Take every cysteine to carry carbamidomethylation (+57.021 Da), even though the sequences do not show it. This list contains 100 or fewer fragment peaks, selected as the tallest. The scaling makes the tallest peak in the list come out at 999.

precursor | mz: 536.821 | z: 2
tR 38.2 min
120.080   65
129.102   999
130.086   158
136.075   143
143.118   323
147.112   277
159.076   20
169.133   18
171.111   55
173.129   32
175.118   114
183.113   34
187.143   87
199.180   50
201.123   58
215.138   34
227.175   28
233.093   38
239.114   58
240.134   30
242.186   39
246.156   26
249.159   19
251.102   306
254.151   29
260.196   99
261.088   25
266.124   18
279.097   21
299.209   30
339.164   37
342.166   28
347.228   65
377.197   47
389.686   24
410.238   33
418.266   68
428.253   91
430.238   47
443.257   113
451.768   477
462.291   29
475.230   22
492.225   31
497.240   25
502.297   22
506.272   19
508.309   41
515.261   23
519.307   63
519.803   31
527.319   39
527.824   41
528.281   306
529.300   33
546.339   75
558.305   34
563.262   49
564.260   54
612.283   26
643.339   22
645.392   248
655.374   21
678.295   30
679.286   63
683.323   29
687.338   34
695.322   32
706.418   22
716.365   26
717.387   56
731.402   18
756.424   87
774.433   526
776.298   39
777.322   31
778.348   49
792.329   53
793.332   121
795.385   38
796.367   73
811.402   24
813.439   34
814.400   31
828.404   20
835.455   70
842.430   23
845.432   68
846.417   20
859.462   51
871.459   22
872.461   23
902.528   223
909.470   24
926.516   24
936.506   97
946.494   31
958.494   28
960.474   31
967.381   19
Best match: GLKEVQASLK
How sure: very strong, 99%
Not ruled out: -
Modifications: none
Chemical formula: C47H85N13O15
Theoretical neutral mass: 1071.6288 Da
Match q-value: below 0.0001
Measured neutral mass: 1071.627 Da
Residues the ladder does not order: none
Assigned peaks: 129.102 (y1-H2O) | 130.086 (y1-NH3) | 143.118 (a2) | 147.112 (y1) | 159.076 (AS internal) | 171.111 (b2) | 173.129 (SL-CO internal) | 183.113 (SL-H2O internal) | 201.123 (SL internal) | 242.186 (y2-H2O) | 260.196 (y2) | 299.209 (b3) | 347.228 (y3) | 410.238 (b4-H2O) | 418.266 (y4) | 428.253 (b4) | 443.257 (y8-NH3^2) | 451.768 (y8^2) | 508.309 (y9^2) | 527.319 (b5) | 527.824 (precursor-H2O^2) | 529.300 (y5-NH3) | 645.392 (y6) | 655.374 (b6) | 756.424 (y7-H2O) | 774.433 (y7) | 813.439 (b8) | 902.528 (y8) | 926.516 (b9)
Another precursor seems to contribute: DYNDADMAR (2+), giving 175.118 (y1) | 246.156 (y2) | 279.097 (b2) | 377.197 (y3) | 492.225 (y4) | 563.262 (y5) | 792.329 (y7)

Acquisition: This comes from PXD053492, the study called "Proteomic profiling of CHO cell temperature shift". The sample was sourced from Cricetulus griseus. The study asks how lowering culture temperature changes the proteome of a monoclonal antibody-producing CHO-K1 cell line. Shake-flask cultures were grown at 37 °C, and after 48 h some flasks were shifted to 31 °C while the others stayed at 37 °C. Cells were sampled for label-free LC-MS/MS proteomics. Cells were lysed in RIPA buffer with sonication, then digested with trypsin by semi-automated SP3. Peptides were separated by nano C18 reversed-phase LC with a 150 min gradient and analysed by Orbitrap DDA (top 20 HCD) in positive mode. Sample conditions: strain: CHO-K1 (monoclonal antibody producing); material: cells; medium: SFM-II; treatment: 37 °C (no shift). Proteolysis: trypsin. Fragmentation by HCD; spectra measured on Orbitrap Eclipse.